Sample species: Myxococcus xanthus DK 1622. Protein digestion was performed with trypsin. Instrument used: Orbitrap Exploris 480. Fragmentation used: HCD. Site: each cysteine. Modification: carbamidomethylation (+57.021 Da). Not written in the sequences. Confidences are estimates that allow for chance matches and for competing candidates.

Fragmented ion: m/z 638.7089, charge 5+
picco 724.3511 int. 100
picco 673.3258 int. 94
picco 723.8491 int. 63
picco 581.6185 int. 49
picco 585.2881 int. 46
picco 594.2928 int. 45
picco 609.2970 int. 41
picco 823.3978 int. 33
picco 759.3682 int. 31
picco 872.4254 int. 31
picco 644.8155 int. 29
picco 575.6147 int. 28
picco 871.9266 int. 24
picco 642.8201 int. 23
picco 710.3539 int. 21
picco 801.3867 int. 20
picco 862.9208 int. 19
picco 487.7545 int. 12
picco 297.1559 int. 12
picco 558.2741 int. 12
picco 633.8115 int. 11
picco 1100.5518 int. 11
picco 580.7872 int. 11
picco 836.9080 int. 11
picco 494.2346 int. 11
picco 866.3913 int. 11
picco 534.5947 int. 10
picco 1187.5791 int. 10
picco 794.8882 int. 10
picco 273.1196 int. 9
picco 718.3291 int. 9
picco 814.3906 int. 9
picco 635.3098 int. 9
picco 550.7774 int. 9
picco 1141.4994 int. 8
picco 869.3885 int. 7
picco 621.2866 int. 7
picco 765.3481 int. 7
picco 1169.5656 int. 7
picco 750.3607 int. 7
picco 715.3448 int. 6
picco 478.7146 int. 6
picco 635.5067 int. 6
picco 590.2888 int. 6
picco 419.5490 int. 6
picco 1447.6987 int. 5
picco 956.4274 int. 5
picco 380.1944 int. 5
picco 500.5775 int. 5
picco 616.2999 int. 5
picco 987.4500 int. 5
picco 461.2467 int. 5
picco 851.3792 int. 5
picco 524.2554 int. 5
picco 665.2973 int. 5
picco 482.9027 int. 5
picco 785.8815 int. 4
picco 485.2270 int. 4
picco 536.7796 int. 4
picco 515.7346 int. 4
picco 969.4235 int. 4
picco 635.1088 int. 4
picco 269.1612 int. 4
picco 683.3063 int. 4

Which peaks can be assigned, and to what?
724.3511 [b13++]; 673.3258 [y14++]; 723.8491 [y15++]; 581.6185 [y19+++]; 585.2881 [b11-H2O++]; 594.2928 [b11++]; 609.2970 [y12++]; 823.3978 [y18++]; 759.3682 [y16++]; 872.4254 [b17++]; 644.8155 [y13++]; 871.9266 [y19++]; 642.8201 [b12++]; 801.3867 [b15++]; 862.9208 [y19-H2O++]; 487.7545 [y9++]; 297.1559 [internal-PGAA]; 558.2741 [b16+++]; 633.8115 [b12-H2O++]; 1100.5518 [b10]; 580.7872 [y11++]; 836.9080 [b16++]; 494.2346 [b9++]; 534.5947 [b15+++]; 1187.5791 [b11]; 794.8882 [y17++]; 718.3291 [b6]; 814.3906 [y18-H2O++]; 635.3098 [prec-NH3^5]; 550.7774 [b10++]; 1169.5656 [b11-H2O]; 750.3607 [y16-H2O++]; 715.3448 [b13-H2O++]; 635.5067 [prec-NH3^5 isotope]; 590.2888 [y6]; 1447.6987 [b13]; 461.2467 [y5]; 482.9027 [y15+++]; 785.8815 [y17-H2O++]; 485.2270 [b9-H2O++]; 635.1088 [prec-H2O^5]

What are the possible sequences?
VETHNHPTAISPYPGAATGAGGEIRDEGATGR
Conf.: 99%
Not ruled out: none

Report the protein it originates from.
Phosphoribosylformylglycinamidine synthase (purL, Q1D9V4), residues 296 to 327.

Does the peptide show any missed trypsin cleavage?
Missed cleavages: 1; C-terminal to R25.

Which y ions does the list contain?
y5, y6, y9, y11, y12, y13, y14, y15, y16, y17, y18 and y19.

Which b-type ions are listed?
b6, b9, b10, b11, b12, b13, b15, b16 and b17.